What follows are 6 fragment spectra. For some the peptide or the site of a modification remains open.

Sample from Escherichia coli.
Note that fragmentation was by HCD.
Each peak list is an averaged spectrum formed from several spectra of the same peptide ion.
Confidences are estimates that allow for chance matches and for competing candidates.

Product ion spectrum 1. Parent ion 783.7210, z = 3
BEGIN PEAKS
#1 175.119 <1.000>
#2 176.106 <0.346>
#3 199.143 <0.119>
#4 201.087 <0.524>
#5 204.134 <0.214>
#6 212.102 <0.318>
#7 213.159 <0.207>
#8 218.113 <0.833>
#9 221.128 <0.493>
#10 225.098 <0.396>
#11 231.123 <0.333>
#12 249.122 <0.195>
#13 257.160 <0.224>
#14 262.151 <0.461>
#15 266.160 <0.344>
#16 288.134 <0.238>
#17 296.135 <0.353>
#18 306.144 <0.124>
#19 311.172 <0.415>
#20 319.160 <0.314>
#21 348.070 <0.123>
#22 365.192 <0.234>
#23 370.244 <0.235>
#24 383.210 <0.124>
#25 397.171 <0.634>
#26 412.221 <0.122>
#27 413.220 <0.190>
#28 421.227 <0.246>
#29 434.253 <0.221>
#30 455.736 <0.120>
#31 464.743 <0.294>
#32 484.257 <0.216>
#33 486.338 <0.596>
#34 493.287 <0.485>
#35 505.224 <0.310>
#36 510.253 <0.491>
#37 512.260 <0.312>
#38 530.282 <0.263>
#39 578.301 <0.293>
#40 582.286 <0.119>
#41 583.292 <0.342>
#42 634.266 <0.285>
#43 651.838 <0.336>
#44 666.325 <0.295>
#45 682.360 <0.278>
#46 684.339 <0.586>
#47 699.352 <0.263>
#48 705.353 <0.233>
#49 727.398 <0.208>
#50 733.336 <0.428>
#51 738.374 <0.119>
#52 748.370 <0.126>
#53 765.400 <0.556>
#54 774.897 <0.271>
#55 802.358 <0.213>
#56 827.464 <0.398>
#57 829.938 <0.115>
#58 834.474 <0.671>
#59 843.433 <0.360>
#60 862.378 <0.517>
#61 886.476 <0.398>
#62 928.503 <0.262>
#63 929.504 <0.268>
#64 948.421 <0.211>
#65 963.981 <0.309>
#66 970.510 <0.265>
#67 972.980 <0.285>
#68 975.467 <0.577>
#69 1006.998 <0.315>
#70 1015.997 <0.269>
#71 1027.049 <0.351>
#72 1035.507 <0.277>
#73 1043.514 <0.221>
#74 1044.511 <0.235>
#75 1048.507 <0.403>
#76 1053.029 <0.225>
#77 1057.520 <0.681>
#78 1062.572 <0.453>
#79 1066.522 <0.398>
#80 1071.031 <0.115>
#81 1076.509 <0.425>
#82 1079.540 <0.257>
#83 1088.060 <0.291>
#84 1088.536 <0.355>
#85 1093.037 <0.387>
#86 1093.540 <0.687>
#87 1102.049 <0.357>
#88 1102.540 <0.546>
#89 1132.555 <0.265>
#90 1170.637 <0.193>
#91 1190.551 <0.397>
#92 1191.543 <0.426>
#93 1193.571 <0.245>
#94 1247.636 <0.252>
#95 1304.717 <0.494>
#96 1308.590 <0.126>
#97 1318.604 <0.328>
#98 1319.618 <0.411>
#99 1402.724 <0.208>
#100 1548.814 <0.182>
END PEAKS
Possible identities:
1. KHNLPHNSLNFVFHGGSGSTAQ 0.99
Mods: none
Cleavages seen: 14 of 21
Organism: Escherichia coli
Fragment matches:
y2-NH3 201.09
y2 218.11
b2 266.16
y3 319.16
internal HNL 365.19
b7-H2O²⁺ 412.22
b7²⁺ 421.23
b8-H2O²⁺ 455.74
b8²⁺ 464.74
b4 493.29
b10²⁺ 578.30
b11²⁺ 651.84
b6 727.40
b13²⁺ 774.90
b14²⁺ 843.43
y10 948.42
b18-NH3²⁺ 963.98
b19-H2O²⁺ 1007.00
b19²⁺ 1016.00
b20-H2O²⁺ 1057.52
b20²⁺ 1066.52
b21-H2O²⁺ 1093.04
b21-NH3²⁺ 1093.54
b21²⁺ 1102.05
b21²⁺+i 1102.54
y13 1308.59
b13 1548.81

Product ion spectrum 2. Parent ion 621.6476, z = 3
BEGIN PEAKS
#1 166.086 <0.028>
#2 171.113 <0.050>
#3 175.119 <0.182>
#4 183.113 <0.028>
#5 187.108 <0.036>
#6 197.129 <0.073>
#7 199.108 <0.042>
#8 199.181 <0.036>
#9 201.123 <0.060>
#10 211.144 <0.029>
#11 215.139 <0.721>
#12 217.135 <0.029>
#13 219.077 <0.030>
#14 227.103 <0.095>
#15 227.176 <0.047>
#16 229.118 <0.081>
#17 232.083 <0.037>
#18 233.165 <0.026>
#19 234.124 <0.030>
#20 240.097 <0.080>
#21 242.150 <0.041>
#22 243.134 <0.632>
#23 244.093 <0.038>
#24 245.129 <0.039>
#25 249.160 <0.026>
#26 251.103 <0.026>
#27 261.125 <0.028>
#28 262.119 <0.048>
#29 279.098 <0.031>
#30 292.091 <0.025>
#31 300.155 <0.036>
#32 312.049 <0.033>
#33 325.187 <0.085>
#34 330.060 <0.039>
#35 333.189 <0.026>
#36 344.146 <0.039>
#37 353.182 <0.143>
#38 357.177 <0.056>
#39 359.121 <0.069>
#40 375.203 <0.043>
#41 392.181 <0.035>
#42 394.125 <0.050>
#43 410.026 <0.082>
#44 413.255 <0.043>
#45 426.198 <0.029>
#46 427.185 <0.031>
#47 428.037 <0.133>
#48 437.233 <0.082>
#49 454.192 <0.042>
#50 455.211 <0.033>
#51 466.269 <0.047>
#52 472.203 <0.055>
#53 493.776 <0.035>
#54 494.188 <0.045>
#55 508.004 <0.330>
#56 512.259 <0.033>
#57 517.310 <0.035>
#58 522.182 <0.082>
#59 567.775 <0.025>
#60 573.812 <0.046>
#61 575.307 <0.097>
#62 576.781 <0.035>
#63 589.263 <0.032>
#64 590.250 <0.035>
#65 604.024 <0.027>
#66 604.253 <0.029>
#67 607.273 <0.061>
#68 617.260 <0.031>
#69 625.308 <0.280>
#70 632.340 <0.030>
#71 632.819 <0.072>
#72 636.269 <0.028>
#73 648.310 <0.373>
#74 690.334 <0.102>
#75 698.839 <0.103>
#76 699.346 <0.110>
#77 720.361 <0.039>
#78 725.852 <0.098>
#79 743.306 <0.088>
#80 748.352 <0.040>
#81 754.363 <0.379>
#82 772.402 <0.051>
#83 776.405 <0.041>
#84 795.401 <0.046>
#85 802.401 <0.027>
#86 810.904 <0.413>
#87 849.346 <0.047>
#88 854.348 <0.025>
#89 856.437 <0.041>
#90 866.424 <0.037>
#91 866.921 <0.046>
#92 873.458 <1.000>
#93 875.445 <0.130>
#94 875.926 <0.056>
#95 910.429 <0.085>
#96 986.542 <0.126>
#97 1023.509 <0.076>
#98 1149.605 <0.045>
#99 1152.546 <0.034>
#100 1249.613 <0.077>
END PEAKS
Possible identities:
1. LELGADDYLPKPFNDR 0.99
Mods: none
Cleavages seen: 11 of 15
Organism: Escherichia coli
Fragment matches:
internal LG 171.11
y1 175.12
internal LP 211.14
a2 215.14
internal PF-CO 217.14
internal FN-CO 234.12
internal LGA 242.15
b2 243.13
internal GAD 244.09
internal PF 245.13
internal DY-CO 251.10
internal FN 262.12
internal DY 279.10
internal ELG 300.16
internal LGAD 357.18
internal GADD 359.12
internal DYL 392.18
internal DDY 394.13
y7²⁺ 437.23
b5-H2O 466.27
y8²⁺ 493.78
y9²⁺ 575.31
y10²⁺ 632.82
y5 648.31
y11²⁺ 690.33
internal PKPFND 699.35
y12²⁺ 725.85
y13²⁺ 754.36
y6 776.41
y14²⁺ 810.90
y7-NH3 856.44
y15-H2O²⁺ 866.42
y15-NH3²⁺ 866.92
y7 873.46
y8 986.54
y9 1149.61

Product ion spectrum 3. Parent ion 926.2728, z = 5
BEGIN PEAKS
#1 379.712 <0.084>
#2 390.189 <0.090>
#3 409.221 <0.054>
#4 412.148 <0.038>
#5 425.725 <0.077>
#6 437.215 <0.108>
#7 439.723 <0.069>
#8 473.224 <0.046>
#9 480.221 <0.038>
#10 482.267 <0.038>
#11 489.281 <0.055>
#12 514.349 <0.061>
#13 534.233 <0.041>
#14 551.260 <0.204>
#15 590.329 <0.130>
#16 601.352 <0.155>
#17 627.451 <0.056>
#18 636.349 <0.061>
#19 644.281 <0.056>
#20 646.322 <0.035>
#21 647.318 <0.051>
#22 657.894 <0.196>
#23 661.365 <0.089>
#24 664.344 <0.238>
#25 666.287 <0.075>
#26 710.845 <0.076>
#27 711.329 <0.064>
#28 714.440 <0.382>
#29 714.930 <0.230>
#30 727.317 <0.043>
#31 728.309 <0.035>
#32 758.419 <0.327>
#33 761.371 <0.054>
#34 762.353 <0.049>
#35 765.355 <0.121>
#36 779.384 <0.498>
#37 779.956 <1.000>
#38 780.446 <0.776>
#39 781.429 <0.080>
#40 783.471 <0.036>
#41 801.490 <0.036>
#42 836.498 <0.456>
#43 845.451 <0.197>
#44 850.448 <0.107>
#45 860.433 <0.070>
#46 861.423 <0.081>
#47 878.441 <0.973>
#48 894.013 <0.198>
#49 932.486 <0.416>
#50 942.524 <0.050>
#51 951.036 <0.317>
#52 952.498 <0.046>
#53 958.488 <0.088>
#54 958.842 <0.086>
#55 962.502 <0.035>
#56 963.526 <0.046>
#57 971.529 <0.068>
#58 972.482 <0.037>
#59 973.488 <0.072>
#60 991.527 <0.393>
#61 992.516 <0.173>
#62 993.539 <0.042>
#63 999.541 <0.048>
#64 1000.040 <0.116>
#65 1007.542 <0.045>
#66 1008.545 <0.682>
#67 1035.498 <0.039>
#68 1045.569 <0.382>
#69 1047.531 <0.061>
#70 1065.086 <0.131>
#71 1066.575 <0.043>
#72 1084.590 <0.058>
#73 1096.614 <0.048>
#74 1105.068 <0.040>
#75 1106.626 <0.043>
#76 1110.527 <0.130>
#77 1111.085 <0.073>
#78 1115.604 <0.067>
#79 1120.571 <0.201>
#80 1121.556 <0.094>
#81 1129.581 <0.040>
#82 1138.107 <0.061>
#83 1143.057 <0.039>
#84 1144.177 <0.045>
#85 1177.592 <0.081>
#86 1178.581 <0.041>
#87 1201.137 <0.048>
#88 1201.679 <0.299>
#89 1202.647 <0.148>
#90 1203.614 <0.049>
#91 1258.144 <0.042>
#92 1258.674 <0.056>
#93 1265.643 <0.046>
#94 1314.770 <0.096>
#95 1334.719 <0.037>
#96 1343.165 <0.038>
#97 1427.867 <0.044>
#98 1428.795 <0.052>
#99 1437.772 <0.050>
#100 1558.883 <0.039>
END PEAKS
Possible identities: no confident match

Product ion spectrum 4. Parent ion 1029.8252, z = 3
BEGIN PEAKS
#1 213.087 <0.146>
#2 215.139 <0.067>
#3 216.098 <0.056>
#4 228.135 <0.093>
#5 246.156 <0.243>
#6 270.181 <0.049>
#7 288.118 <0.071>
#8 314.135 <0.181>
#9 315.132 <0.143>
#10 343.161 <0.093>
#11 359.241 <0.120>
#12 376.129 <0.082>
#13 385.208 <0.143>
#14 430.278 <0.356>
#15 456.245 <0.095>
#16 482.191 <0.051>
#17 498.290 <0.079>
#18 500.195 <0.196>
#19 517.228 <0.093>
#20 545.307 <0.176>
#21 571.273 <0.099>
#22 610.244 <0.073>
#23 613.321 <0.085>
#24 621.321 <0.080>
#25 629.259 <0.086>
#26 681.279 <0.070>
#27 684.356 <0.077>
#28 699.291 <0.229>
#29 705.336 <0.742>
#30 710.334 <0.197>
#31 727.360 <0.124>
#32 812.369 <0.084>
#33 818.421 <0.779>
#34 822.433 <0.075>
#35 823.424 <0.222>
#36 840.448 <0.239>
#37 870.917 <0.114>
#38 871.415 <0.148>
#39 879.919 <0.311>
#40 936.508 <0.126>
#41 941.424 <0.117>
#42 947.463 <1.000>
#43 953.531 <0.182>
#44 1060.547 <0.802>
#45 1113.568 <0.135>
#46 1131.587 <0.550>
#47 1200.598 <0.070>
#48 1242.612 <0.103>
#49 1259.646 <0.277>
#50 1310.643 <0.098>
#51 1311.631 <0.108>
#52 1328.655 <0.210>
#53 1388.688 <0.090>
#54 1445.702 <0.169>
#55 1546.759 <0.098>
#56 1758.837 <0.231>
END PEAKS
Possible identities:
1. LGVDIDNLLC[Carbamidomethyl]SQ[Deamidated]PDTGEQALEIC[Carbamidomethyl]DALAR 0.99
Mods: carbamidomethylation on C10, deamidation on Q12 and carbamidomethylation on C23
Cleavages seen: 23 of 27
Organism: Escherichia coli
Fragment matches:
internal PD 213.09
internal NL 228.14
y2 246.16
b3 270.18
internal TGE 288.12
internal SQ[Deamidated]P 314.14
internal GEQ 315.13
internal IDN 343.16
y3 359.24
b4 385.21
y4 430.28
internal IDNL 456.25
b5 498.29
internal PDTGE 500.20
y5 545.31
b6 613.32
y11-H2O²⁺ 621.32
y6 705.34
b7-NH3 710.33
b7 727.36
y7 818.42
b8-H2O 822.43
b8-NH3 823.42
b8 840.45
y16-H2O²⁺ 870.92
y16-NH3²⁺ 871.42
y16²⁺ 879.92
b9-NH3 936.51
y8 947.46
b9 953.53
y9 1060.55
b10 1113.57
y10 1131.59
b11 1200.60
y11-NH3 1242.61
y11 1259.65
b12-H2O 1311.63
y12 1388.69
y13 1445.70
y14 1546.76
y16 1758.84

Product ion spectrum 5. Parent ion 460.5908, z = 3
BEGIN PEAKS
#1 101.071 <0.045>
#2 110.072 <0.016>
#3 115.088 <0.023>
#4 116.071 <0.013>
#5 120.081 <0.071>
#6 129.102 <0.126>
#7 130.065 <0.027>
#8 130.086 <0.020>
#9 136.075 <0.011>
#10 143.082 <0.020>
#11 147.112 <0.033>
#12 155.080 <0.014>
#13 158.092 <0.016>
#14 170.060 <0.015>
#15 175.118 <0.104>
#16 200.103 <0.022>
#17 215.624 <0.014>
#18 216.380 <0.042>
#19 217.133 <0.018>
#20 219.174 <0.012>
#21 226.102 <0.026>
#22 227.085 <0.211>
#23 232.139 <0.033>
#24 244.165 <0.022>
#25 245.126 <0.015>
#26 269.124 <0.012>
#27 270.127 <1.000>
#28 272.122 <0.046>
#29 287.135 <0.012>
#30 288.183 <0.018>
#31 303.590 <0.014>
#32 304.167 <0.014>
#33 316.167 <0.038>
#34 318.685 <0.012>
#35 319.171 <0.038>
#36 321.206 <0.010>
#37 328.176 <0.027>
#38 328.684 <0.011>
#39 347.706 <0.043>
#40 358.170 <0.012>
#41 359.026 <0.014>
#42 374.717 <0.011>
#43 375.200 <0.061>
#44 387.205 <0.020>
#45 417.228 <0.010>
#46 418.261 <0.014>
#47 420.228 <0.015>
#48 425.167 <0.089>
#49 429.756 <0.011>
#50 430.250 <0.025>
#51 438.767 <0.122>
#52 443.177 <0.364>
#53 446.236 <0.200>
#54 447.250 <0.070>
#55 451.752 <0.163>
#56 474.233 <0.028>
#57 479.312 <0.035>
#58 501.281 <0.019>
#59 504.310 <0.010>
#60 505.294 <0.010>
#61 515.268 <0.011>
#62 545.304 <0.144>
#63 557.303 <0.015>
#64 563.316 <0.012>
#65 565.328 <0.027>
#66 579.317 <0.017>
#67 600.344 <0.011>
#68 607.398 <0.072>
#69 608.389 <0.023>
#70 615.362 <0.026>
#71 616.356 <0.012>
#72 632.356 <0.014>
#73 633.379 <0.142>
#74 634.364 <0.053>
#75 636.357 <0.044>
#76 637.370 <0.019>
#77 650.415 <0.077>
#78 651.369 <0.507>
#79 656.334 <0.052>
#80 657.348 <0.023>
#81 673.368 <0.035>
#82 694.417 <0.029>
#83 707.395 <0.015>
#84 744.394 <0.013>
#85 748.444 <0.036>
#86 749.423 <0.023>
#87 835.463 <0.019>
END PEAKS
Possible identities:
1. K[Label:2H(4)]STPFAAQVAAER 0.99
Mods: a SILAC label on K1
Cleavages seen: 10 of 12
Organism: Escherichia coli
Fragment matches:
Imm-Q 101.07
Imm-F 120.08
y1-NH3 158.09
y1 175.12
y2-NH3 287.14
y2 304.17
b6²⁺ 318.69
b3 321.21
y6-H2O²⁺ 328.18
y3-NH3 358.17
y3 375.20
b4 418.26
y4 446.24
y5 545.30
b5 565.33
b6 636.36
b6+i 637.37
y6-NH3 656.33
y6-NH3+i 657.35
y6 673.37
b7 707.40
y7 744.39
b8 835.46

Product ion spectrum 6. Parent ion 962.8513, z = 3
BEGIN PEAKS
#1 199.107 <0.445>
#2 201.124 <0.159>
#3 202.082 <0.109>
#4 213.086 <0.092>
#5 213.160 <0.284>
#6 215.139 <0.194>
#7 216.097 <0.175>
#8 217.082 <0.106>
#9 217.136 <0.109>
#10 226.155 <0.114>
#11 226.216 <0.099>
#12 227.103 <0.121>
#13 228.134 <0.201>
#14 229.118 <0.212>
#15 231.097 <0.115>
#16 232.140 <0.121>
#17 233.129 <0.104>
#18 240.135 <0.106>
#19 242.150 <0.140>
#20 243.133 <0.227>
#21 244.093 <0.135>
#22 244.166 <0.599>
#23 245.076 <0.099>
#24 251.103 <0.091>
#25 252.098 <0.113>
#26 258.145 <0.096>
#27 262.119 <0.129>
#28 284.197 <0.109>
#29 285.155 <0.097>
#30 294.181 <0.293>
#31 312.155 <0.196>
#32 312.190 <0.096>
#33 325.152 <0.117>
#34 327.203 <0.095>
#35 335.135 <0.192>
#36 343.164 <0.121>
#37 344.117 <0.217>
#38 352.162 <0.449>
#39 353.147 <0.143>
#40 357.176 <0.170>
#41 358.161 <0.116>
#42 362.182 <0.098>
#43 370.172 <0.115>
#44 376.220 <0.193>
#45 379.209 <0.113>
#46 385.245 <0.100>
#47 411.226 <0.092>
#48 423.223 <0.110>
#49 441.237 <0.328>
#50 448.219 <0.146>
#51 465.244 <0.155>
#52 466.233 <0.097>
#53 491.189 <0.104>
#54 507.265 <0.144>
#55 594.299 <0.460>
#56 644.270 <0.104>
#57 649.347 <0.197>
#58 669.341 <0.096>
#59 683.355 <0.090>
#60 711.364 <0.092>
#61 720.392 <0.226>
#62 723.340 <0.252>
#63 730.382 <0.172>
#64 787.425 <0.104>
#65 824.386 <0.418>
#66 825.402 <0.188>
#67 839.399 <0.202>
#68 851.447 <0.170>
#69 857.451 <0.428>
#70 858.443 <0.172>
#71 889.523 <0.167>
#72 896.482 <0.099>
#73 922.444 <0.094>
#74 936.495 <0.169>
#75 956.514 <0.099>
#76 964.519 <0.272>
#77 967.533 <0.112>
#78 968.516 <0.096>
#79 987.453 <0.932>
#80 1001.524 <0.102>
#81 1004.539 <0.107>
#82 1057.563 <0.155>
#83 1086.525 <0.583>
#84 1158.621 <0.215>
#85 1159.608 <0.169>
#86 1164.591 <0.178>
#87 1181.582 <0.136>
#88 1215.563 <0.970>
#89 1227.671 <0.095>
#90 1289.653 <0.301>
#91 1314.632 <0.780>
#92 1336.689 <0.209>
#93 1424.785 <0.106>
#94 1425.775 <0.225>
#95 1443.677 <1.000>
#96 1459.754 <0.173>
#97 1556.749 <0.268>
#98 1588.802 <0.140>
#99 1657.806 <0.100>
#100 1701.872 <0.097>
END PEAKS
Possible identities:
1. LAKVINDNFGIIEGLMTTVHATTATQK 0.99
Mods: none
Cleavages seen: 13 of 26
Organism: Escherichia coli
Fragment matches:
y2-NH3 258.15
y3 376.22
y6 649.35
y7 720.39
y14²⁺ 730.38
y16²⁺ 851.45
y8 857.45
y8+i 858.44
y18²⁺ 936.50
y9 956.51
y19-NH3²⁺ 1001.52
y10 1057.56
y11 1158.62
y11+i 1159.61
y22²⁺ 1181.58
y12 1289.65
y14 1459.75
y15 1588.80
y16 1701.87